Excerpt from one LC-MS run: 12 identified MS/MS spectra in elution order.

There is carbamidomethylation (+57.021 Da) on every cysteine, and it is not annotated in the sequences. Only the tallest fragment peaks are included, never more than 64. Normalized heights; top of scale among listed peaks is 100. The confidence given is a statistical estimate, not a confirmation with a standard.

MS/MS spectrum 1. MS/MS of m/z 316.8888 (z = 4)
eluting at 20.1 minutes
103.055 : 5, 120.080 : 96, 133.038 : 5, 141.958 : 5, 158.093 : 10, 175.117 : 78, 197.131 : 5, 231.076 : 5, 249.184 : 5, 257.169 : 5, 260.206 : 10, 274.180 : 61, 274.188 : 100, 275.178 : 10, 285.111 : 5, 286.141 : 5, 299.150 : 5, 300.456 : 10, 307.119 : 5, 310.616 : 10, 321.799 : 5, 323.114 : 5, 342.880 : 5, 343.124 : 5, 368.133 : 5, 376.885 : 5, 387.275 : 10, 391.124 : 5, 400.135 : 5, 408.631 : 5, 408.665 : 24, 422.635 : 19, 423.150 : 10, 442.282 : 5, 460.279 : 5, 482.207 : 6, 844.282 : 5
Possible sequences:
- M[+15.9949]HFHDCFVR: 95%
Identified fragments: 175.117 y1; 274.188 y2; 285.111 b2; 844.282 b6; 422.635 b6²⁺; 158.093 y1-NH3; 257.169 y2-NH3; 408.665 y6-NH3²⁺; 482.207 y7-NH3²⁺; 120.080 Imm-F

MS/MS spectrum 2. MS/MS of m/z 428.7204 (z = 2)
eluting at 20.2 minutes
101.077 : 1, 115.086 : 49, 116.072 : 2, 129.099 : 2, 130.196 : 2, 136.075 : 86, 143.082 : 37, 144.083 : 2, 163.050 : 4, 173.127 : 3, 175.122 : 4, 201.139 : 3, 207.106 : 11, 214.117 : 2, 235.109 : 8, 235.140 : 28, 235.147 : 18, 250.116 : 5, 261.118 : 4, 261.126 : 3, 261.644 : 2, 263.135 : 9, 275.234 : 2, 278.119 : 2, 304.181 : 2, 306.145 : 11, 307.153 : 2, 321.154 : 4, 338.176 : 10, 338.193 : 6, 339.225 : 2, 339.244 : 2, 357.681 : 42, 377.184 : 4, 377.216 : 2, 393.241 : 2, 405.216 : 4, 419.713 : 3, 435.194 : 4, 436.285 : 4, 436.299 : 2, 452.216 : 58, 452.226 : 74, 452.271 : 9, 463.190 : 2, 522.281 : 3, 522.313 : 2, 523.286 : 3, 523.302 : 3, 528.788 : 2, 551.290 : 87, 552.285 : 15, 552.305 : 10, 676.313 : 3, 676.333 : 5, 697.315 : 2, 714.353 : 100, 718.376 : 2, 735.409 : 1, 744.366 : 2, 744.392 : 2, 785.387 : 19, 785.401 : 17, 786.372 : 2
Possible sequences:
- AAYVNYR: 99%
Identified fragments: 175.122 y1; 338.176 y2; 452.226 y3; 551.290 y4; 714.353 y5; 357.681 y5²⁺; 785.387 y6; 143.082 b2; 306.145 b3; 405.216 b4; 321.154 y2-NH3; 435.194 y3-NH3; 697.315 y5-NH3; 115.086 a2; 377.216 a4; 419.713 prec-H2O²⁺; 214.117 int VN; 235.109 int AY; 235.140 int YV-CO; 263.135 int YV; 377.184 int YVN; 136.075 Imm-Y; 144.083 b2 13C; 307.153 b3 13C; 552.285 y4 13C

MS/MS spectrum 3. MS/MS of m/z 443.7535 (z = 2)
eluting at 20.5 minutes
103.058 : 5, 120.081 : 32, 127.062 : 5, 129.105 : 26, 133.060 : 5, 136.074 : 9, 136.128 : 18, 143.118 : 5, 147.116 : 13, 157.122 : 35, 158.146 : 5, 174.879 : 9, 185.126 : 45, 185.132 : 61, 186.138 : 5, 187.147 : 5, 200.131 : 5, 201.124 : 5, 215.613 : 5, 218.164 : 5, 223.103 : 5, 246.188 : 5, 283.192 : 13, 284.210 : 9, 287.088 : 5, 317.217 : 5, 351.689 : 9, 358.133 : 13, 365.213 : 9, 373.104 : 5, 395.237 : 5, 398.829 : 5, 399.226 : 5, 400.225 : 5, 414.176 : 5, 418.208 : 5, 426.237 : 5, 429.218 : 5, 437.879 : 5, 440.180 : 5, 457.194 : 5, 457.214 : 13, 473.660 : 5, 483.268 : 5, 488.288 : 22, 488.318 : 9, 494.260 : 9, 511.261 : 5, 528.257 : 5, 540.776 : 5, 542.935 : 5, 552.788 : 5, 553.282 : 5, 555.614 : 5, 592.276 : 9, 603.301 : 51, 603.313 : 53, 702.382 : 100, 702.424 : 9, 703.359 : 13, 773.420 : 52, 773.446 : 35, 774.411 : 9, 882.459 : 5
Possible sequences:
- LAVDGNAVK: 99%
Identified fragments: 147.116 y1; 246.188 y2; 317.217 y3; 488.288 y5; 603.313 y6; 702.382 y7; 351.689 y7²⁺; 773.420 y8; 185.126 b2; 399.226 b4; 129.105 y1-H2O; 553.282 b6-NH3; 358.133 int DGNA; 774.411 y8 13C

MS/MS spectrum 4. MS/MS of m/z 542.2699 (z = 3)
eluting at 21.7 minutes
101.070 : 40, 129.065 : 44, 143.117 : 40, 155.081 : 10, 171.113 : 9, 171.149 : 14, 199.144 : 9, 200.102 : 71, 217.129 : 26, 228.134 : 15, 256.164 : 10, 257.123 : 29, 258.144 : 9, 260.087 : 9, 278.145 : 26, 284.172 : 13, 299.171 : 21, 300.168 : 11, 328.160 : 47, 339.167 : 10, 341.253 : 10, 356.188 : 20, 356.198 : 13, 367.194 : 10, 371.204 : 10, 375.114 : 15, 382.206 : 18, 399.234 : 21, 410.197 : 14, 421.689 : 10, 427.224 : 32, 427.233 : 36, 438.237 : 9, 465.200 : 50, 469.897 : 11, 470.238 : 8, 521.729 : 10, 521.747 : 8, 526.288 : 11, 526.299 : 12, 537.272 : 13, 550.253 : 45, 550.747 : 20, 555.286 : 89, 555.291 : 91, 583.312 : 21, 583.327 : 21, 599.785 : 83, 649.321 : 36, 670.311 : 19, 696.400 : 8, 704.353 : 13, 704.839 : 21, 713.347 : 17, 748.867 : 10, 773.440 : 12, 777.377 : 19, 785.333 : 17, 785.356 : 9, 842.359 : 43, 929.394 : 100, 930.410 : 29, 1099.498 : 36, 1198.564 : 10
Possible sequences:
- AGAQVVGISGDDPSSHK: 99%
Identified fragments: 284.172 y2; 371.204 y3; 555.286 y5; 278.145 y5²⁺; 670.311 y6; 785.333 y7; 842.359 y8; 421.689 y8²⁺; 929.394 y9; 465.200 y9²⁺; 521.747 y10²⁺; 1099.498 y11; 550.253 y11²⁺; 1198.564 y12; 599.785 y12²⁺; 649.321 y13²⁺; 713.347 y14²⁺; 748.867 y15²⁺; 777.377 y16²⁺; 129.065 b2; 200.102 b3; 328.160 b4; 427.233 b5; 526.299 b6; 696.400 b8; 537.272 y5-H2O; 704.839 y14-NH3²⁺; 410.197 b5-NH3; 101.070 a2; 300.168 a4; 399.234 a5; 143.117 int GI-CO; 171.113 int GI; 171.149 int VV-CO; 199.144 int VV; 228.134 int QV; 256.164 int VVG; 257.123 int GAQ; 258.144 int GIS; 260.087 int SGD; 299.171 int AQV; 356.188 int GAQV; 375.114 int SGDD; 550.747 y11²⁺ 13C; 930.410 y9 13C

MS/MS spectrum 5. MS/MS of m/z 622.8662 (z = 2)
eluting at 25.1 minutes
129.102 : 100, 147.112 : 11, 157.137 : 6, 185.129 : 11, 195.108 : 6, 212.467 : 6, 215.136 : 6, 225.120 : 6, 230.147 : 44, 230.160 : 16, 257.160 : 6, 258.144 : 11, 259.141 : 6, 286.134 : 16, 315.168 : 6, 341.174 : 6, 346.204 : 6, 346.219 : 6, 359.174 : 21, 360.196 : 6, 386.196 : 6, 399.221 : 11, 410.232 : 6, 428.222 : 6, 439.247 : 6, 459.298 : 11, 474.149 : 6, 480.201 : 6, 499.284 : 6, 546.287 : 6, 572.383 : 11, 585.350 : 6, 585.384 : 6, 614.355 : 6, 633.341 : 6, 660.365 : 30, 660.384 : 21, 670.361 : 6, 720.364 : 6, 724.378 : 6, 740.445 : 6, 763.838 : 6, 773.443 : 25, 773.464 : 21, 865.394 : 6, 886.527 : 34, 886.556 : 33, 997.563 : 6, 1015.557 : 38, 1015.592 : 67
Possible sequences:
- TKELLSNLAQK: 99%
Identified fragments: 147.112 y1; 346.204 y3; 459.298 y4; 660.365 y6; 773.443 y7; 886.527 y8; 1015.592 y9; 230.147 b2; 585.350 b5; 129.102 y1-H2O; 257.160 y2-H2O; 258.144 y2-NH3; 997.563 y9-H2O; 499.284 y9-H2O²⁺; 341.174 b3-H2O; 614.355 prec-NH3²⁺; 315.168 int LSN; 386.196 int SNLA

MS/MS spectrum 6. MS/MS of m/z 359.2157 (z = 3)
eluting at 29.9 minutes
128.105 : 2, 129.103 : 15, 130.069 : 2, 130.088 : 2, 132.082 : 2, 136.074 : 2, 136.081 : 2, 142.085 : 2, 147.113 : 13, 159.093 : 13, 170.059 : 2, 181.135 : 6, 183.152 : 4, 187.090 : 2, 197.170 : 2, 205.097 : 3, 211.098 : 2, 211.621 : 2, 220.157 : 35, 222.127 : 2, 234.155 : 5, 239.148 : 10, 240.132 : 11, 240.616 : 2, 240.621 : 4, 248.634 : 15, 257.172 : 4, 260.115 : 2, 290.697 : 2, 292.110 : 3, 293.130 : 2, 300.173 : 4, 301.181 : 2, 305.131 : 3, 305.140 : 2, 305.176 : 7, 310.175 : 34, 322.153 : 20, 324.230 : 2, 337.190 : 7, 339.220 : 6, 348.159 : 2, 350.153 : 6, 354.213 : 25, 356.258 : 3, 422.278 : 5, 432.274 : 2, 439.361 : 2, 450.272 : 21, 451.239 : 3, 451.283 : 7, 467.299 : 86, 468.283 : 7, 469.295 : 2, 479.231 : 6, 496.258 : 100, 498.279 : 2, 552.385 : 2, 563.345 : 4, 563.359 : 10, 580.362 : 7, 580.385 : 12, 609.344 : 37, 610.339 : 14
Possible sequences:
- KQPLIWYK: 99%
Identified fragments: 147.113 y1; 310.175 y2; 496.258 y3; 248.634 y3²⁺; 609.344 y4; 305.176 y4²⁺; 354.213 b3; 467.299 b4; 234.155 b4²⁺; 580.385 b5; 290.697 b5²⁺; 129.103 y1-H2O; 130.088 y1-NH3; 479.231 y3-NH3; 239.148 b2-H2O; 240.132 b2-NH3; 337.190 b3-NH3; 450.272 b4-NH3; 563.359 b5-NH3; 552.385 a5; 300.173 int IW; 322.153 int WY-CO; 324.230 int PLI; 350.153 int WY; 136.074 Imm-Y; 159.093 Imm-W; 301.181 int IW 13C; 451.283 b4-NH3 13C; 610.339 y4 13C

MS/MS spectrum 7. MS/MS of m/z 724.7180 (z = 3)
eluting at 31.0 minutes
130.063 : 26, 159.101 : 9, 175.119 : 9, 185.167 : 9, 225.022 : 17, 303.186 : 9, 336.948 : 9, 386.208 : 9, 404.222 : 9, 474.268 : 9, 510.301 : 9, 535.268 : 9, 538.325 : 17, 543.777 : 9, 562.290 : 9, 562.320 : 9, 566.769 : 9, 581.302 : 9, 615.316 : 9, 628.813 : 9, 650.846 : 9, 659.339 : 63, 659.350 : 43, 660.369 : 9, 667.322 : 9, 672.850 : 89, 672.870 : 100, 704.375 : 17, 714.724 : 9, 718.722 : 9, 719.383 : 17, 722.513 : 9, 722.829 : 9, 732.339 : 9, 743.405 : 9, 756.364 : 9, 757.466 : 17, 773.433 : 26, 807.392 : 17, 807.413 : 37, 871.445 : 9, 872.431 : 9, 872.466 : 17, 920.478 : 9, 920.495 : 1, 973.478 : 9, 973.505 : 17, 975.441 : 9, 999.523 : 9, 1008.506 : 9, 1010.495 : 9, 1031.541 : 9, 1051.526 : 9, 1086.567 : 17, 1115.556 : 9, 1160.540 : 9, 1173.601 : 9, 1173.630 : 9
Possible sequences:
- RLDRGQSWSLTVNPGTTGAR: 99%
Identified fragments: 175.119 y1; 303.186 y3; 404.222 y4; 562.290 y6; 659.350 y7; 872.466 y9; 973.505 y10; 1173.630 y12; 1008.506 y19²⁺; 999.523 b8; 1086.567 b9; 543.777 b9²⁺; 650.846 b11²⁺; 386.208 y4-H2O; 756.364 y8-NH3; 807.413 y16-H2O²⁺; 581.302 b5-NH3; 535.268 b9-NH3²⁺; 718.722 prec-H2O³⁺

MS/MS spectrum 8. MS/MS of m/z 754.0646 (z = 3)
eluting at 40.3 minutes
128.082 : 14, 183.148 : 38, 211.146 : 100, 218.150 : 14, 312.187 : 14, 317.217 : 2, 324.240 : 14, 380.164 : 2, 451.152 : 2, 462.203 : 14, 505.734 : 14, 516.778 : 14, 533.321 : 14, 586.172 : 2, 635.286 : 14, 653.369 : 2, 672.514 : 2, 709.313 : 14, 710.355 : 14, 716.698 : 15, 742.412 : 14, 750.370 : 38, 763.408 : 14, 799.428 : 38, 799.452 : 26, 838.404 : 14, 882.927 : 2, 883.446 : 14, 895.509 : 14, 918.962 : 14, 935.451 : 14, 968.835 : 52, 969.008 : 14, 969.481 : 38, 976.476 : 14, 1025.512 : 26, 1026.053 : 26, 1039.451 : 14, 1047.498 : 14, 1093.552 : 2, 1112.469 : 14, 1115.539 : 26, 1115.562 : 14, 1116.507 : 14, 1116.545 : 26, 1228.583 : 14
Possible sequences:
- LPITAGQVDHIGCVGPVNDVAK: 90%
Identified fragments: 218.150 y2; 317.217 y3; 742.412 y7; 799.428 y8; 1115.562 y11; 882.927 y17²⁺; 969.008 y19²⁺; 1025.512 y20²⁺; 211.146 b2; 324.240 b3; 895.509 b9; 516.778 b10²⁺; 763.408 b8-NH3; 183.148 a2; 312.187 int PIT

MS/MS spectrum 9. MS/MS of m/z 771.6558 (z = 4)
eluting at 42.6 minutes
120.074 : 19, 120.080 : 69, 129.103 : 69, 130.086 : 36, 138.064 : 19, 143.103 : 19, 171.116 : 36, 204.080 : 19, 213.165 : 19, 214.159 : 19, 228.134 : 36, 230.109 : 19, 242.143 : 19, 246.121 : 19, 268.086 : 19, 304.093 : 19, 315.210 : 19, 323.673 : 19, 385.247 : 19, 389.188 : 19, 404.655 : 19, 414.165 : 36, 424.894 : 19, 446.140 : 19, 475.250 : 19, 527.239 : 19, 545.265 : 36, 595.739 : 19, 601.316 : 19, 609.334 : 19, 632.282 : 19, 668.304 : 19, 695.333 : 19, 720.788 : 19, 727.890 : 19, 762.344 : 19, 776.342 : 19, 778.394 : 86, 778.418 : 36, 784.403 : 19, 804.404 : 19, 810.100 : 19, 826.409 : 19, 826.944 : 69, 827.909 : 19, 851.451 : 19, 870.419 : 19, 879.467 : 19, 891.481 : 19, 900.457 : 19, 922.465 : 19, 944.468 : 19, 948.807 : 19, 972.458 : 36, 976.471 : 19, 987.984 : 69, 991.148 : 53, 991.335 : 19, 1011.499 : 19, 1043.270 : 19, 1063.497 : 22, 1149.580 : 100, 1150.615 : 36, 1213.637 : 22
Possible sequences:
- IGATSDLKPVQSSFPTYLGRPWKEYSR: 90%
Identified fragments: 727.890 y11²⁺; 778.394 y12²⁺; 826.944 y13²⁺; 900.457 y14²⁺; 1149.580 y19²⁺; 1213.637 y20²⁺; 171.116 b2; 242.143 b3; 545.265 b6; 891.481 y14-H2O²⁺; 527.239 b6-H2O; 944.468 b18-H2O²⁺; 214.159 a3; 475.250 int PTYL; 120.080 Imm-F

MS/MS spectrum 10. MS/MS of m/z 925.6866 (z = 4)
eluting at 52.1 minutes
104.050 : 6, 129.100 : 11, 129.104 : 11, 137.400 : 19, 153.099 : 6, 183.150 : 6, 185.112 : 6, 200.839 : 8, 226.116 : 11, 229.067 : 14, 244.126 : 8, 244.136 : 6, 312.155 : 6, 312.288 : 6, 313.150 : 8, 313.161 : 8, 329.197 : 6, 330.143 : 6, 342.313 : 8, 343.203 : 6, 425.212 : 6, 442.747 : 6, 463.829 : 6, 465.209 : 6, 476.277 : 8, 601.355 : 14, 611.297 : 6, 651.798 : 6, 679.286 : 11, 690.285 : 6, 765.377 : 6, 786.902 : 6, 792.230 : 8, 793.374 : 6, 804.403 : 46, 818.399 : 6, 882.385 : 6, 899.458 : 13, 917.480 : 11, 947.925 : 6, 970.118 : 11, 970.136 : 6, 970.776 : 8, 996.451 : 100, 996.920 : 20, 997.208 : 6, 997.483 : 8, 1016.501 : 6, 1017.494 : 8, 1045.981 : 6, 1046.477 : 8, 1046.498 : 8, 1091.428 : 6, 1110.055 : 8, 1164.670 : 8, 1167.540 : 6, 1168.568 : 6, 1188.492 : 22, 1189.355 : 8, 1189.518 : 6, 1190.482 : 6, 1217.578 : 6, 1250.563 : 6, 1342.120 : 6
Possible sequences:
- LPMTWYPQSYVDKVPMTNMNMRPDPASGYPGR: 90%
Identified fragments: 329.197 y3; 804.403 y8; 1016.501 y10; 882.385 y16²⁺; 947.925 y17²⁺; 996.451 y18²⁺; 1045.981 y19²⁺; 1110.055 y20²⁺; 1167.540 y21²⁺; 1342.120 y24²⁺; 970.118 y26³⁺; 1017.494 b8; 312.155 y3-NH3; 425.212 b4-H2O; 611.297 b5-H2O; 1250.563 b10-NH3; 183.150 a2; 313.150 int PQS; 343.203 int VDK; 679.286 int PMTWY; 104.050 Imm-M; 1046.477 y19²⁺ 13C; 1046.498 y19²⁺ 13C

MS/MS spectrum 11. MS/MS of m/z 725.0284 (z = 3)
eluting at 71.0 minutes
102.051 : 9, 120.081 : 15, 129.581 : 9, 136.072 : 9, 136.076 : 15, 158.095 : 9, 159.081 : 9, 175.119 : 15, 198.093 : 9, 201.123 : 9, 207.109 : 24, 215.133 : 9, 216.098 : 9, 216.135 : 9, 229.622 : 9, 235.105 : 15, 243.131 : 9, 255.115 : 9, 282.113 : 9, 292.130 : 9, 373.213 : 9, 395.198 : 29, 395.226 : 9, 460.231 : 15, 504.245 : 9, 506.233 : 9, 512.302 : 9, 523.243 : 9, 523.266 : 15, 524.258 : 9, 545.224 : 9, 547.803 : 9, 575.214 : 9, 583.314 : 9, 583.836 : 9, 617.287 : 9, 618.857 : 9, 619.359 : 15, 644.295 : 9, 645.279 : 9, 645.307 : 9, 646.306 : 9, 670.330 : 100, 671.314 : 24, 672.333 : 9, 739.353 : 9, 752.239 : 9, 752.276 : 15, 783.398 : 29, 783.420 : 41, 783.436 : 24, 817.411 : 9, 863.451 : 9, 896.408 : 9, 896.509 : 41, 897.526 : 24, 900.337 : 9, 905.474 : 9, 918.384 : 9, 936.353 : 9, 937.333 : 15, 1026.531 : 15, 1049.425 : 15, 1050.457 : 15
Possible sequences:
- SFGTDEDPSLVELLFQYGR: 90%
Identified fragments: 175.119 y1; 395.198 y3; 523.266 y4; 670.330 y5; 783.420 y6; 896.509 y7; 619.359 y10²⁺; 235.105 b2; 292.130 b3; 752.276 b7; 936.353 b9; 1049.425 b10; 158.095 y1-NH3; 506.233 y4-NH3; 207.109 a2; 201.123 int SL; 243.131 int EL; 120.081 Imm-F; 136.076 Imm-Y; 897.526 y7 13C

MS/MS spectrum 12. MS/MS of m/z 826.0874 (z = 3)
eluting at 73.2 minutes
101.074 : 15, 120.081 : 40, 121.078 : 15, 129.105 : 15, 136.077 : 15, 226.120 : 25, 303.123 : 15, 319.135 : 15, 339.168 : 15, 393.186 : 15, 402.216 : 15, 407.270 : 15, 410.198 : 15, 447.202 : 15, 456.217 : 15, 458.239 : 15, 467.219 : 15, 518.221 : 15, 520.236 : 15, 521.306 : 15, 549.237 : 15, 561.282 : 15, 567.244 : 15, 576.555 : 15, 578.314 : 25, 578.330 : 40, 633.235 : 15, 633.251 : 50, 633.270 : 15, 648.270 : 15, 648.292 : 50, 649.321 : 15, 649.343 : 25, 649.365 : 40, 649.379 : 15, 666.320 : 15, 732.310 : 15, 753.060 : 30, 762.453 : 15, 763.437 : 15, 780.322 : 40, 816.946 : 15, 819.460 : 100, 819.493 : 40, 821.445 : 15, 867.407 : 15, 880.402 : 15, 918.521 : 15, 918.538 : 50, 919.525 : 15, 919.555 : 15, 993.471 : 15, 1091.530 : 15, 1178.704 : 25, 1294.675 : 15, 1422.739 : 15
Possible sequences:
- SSQYTVPQYEDFLVGIAGNFIK: 99%
Identified fragments: 407.270 y3; 521.306 y4; 578.330 y5; 649.365 y6; 762.453 y7; 819.460 y8; 918.538 y9; 1178.704 y11; 1422.739 y13; 303.123 b3; 567.244 b5; 666.320 b6; 129.105 y1-H2O; 561.282 y5-NH3; 549.237 b5-H2O; 648.292 b6-H2O; 226.120 int PQ; 319.135 int GNF; 518.221 int PQYE; 633.251 int PQYED; 780.322 int PQYEDF; 120.081 Imm-F; 136.077 Imm-Y; 919.555 y9 13C

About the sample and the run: Origin (species): Vitis vinifera. The study optimises a vacuum-infiltration-centrifugation method to extract apoplastic fluid from grapevine leaves for simultaneous proteome and metabolome profiling. Two cultivars, Trincadeira and Regent, were sampled from clonal plants. Proteins were fractionated by 1D gel and digested in-gel. Apoplastic fluid from vacuum-infiltrated leaves; proteins precipitated with ammonium acetate in methanol, separated by 1D gel into two fractions, in-gel trypsin digestion; nanoLC425 Eksigent coupled to a TripleTOF 6600, search against NCBI Vitis vinifera. enzyme=trypsin. The spectra were recorded on TripleTOF 6600.